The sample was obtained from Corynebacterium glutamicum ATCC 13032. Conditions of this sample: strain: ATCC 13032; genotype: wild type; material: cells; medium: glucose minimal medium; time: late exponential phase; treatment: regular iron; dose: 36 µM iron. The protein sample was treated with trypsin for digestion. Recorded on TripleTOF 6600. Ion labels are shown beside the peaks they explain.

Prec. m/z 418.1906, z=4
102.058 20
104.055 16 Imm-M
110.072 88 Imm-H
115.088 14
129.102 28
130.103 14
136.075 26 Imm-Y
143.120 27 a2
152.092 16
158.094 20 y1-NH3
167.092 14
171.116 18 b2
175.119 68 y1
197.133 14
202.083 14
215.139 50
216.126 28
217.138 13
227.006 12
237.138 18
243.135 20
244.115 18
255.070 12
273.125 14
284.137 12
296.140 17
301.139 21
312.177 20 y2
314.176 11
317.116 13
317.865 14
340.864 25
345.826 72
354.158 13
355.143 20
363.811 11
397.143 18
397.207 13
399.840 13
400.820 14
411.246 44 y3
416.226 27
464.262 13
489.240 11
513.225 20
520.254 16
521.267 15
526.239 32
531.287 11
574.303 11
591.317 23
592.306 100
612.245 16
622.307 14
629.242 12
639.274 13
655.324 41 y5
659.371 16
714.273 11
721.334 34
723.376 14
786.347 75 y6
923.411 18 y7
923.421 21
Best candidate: VAPNSDYHMEDVHR
Confidence: very strong
Modifications: none; Theoretical neutral mass: 1668.7315 Da; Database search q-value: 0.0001; Source protein: Dihydroxy-acid dehydratase (ilvD, Q8NQZ9); Position in protein: 316-329; Species: Corynebacterium glutamicum